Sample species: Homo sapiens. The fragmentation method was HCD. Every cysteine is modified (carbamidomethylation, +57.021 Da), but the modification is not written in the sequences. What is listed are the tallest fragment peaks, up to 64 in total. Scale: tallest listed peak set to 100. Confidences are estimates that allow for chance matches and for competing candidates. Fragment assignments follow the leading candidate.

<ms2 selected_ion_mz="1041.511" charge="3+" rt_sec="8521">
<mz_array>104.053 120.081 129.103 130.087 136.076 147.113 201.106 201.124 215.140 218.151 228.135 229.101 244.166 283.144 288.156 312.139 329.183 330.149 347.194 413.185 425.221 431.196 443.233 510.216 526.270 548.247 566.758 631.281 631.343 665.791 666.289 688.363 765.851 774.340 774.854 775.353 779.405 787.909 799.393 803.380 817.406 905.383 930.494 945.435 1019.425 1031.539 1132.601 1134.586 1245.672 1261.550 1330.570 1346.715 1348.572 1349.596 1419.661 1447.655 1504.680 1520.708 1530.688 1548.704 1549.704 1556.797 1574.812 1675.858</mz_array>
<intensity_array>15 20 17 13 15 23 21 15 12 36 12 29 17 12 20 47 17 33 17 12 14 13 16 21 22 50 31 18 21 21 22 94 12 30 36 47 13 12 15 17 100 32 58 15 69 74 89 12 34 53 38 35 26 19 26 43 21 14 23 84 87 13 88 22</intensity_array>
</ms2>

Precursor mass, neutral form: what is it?
3121.511 Da; that is (m/z − 1.00728) times 3.

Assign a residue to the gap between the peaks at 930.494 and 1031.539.
Between the peaks lies a gap of 101.045, matching threonine (T), for which the residue mass is 101.048.

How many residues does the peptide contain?
A total of 28 residues.

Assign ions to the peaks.
147.113 y1 +K; 218.151 y2 +A; 347.194 y3 +E; 631.343 y6 +GNL; 688.363 y7 +G; 817.406 y8 +E; 930.494 y9 +L; 1031.539 y10 +T; 1245.672 y12 +LT; 1346.715 y13 +T; 1574.812 y15 +PM; 787.909 y15 2+; 1675.858 y16 +T; 548.247 b4; 774.340 b6 +PE; 905.383 b7 +M; 1019.425 b8 +N; 510.216 b8 2+; 566.758 b9 2+ +L; 1261.550 b10 +E; 631.281 b10 2+; 1447.655 b12 +SV; 1548.704 b13 +T; 774.854 b13 2+; 129.103 y1-H2O; 130.087 y1-NH3; 201.124 y2-NH3; 329.183 y3-H2O; 799.393 y8-H2O; 1556.797 y15-H2O; 1330.570 b11-H2O; 665.791 b11-H2O 2+; 666.289 b11-NH3 2+; 1530.688 b13-H2O; 765.851 b13-H2O 2+; 1419.661 a12; 1520.708 a13; 201.106 int(PM-CO); 215.140 int(TL); 228.135 int(NL); 229.101 int(PM); 288.156 int(SVT); 312.139 int(TPM-H2O); 330.149 int(TPM); 431.196 int(TPMT); 443.233 int(PMTL); 104.053 immonium M; 120.081 immonium F; 775.353 b13 2+ iso1; 1549.704 b13 iso1

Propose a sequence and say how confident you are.
* DREFPEMNLESVTPMTLTTLEGGNLEAK - near certain, 99%

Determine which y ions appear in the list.
y1, y2, y3, y6, y7, y8, y9, y10, y12, y13, y15 and y16.

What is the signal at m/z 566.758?
That peak, m/z 566.758, is b9 2+: the first 9 residues (DREFPEMNL), charge 2+.

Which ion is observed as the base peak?
The identity of the m/z 817.406 peak is y8: the last 8 residues (EGGNLEAK), charge 1+.